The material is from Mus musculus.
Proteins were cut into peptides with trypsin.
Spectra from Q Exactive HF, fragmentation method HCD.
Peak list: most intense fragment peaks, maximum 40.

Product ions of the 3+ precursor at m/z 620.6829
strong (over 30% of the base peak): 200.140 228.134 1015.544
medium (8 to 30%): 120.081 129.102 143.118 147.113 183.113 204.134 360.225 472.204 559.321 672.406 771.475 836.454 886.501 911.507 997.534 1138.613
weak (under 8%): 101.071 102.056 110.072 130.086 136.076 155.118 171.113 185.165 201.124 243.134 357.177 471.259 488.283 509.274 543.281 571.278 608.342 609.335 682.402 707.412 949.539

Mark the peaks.
120.081 immonium F, 836.454 y(7), 129.102 y(1)-H2O, 147.113 y(1), 143.118 a(2), 911.507 b(8), 682.402 b(6), 101.071 immonium Q, 707.412 y(6), 949.539 y(8), 608.342 y(5), 509.274 y(4), 130.086 y(1)-NH3, 102.056 immonium E, 171.113 b(2)

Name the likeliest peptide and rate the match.
GLNRIQTQIEVVNTFK, 0.99